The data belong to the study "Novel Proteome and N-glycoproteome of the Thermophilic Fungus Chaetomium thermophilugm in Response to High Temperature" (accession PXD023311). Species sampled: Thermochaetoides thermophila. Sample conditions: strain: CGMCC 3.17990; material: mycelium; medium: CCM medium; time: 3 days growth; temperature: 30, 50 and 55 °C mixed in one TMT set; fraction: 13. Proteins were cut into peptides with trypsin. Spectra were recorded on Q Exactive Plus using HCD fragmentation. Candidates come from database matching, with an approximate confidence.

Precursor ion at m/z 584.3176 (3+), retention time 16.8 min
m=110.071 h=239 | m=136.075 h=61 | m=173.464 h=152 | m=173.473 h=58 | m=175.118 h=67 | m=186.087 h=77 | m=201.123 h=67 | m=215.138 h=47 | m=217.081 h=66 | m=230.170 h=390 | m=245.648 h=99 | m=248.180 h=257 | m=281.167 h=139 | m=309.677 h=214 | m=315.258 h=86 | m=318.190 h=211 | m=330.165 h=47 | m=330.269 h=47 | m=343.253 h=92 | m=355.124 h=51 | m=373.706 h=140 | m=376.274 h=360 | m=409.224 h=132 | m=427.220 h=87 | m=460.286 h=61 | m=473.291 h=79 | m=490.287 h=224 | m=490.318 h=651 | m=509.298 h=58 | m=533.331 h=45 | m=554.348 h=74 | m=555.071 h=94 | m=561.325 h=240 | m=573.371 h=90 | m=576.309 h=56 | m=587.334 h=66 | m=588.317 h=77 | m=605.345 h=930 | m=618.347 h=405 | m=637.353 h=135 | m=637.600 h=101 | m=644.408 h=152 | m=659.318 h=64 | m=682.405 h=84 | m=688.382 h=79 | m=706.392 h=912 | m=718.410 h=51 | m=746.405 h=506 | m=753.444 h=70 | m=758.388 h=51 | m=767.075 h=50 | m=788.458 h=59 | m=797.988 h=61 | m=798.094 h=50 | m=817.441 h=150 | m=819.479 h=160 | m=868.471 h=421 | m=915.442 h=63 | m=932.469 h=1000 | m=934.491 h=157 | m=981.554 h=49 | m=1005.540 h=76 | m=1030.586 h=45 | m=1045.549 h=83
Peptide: (tmt)-IM(ox)AGQADLTDNK(tmt), probability 99%
Monoisotopic mass: 1749.9337 Da
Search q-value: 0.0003
Protein match: Large ribosomal subunit protein mL46 (CTHT_0026130, G0S6B2)
Taxon: Chaetomium thermophilum
Precursor neutral mass: 1749.931 Da
Explained peaks:
* 376.274 = y(1)
* 490.318 = y(2)
* 605.345 = y(3)
* 706.392 = y(4)
* 819.479 = y(5)
* 1005.540 = y(7)
* 343.253 = b(1)
* 490.287 = b(2)
* 561.325 = b(3)
* 618.347 = b(4)
* 746.405 = b(5)
* 817.441 = b(6)
* 932.469 = b(7)
* 1045.549 = b(8)
* 473.291 = y(2)-NH3
* 587.334 = y(3)-H2O
* 588.317 = y(3)-NH3
* 688.382 = y(4)-H2O
* 554.348 = b(4)-CH4SO
* 682.405 = b(5)-CH4SO
* 753.444 = b(6)-CH4SO
* 868.471 = b(7)-CH4SO
* 915.442 = b(7)-NH3
* 981.554 = b(8)-CH4SO
* 315.258 = a(1)
* 533.331 = a(3)
* 718.410 = a(5)
* 186.087 = GQ internal
* 215.138 = LT internal
* 217.081 = TD internal
* 330.165 = DLT internal
* 230.170 = intact tag